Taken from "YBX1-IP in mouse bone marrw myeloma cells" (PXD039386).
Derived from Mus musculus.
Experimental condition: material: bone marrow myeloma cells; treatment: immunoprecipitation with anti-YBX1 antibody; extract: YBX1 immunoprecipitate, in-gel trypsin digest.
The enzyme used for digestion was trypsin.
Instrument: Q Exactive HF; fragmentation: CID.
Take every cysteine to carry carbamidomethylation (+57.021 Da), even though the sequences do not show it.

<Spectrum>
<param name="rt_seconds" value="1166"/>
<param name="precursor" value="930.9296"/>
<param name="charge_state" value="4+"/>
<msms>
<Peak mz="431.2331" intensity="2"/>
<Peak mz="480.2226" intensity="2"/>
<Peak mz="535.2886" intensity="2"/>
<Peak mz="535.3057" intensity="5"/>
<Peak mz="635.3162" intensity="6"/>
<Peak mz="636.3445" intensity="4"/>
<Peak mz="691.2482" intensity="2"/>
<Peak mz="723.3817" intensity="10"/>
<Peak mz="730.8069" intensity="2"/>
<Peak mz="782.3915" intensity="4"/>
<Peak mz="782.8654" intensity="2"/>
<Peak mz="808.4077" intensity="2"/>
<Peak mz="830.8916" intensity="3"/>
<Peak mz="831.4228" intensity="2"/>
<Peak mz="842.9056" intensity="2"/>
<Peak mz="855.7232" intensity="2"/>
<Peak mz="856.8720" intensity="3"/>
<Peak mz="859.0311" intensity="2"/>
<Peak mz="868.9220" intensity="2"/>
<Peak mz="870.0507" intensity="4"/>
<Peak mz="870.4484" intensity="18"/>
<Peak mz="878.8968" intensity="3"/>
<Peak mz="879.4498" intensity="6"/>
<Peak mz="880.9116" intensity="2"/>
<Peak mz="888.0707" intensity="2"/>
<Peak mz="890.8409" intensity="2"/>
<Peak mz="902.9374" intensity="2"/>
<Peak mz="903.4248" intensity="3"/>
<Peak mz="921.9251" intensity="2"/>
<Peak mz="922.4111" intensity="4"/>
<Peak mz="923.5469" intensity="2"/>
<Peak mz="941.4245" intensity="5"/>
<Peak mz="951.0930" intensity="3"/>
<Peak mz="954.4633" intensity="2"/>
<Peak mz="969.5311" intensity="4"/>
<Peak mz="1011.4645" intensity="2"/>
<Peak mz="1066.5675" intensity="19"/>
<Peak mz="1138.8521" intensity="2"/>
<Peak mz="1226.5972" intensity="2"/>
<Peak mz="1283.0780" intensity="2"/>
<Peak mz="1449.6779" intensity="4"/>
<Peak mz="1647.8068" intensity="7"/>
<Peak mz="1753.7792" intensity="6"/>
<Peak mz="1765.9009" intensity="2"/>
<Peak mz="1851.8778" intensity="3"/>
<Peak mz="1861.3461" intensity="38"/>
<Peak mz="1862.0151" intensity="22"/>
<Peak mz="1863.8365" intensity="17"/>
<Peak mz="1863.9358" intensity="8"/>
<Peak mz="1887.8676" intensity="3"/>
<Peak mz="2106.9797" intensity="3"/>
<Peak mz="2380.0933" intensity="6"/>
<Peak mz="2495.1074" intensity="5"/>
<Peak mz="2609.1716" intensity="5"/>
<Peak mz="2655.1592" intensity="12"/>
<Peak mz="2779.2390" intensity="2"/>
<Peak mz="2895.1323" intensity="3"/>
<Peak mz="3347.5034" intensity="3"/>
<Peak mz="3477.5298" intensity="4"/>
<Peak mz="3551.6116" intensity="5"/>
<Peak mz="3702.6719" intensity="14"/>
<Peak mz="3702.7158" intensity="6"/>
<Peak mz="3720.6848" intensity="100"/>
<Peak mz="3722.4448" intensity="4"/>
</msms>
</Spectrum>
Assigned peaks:
* 535.31 = y5
* 636.34 = y6
* 723.38 = y7
* 870.45 = y8
* 969.53 = y9
* 1066.57 = y10
* 1226.60 = y11
* 2609.17 = y25
* 1011.46 = b10
* 1449.68 = b14
* 902.94 = b17²⁺
* 2106.98 = b21
* 2380.09 = b24
* 2495.11 = b25
* 2655.16 = b26
* 951.09 = b28³⁺
* 3477.53 = b34
* 1887.87 = b18-H2O
* 3720.68 = precursor
* 431.23 = int(PVFS)
Best match: LGHASTNQSDTSHLLNQTGGSSGEDCPVFSTPGHPK (0.90)
Mods: only the fixed ones | Formula: C154H238N48O58S | Calculated monoisotopic mass: 3719.6870 Da | From protein: RNA-binding protein 27 (Rbm27, Q5SFM8) | Neutral mass: 3719.689 Da | Residues whose order the peaks leave open: L1-D10, S12-L14, L15-Q17, T18-S21, S22-E24, P32-H34, P35-K36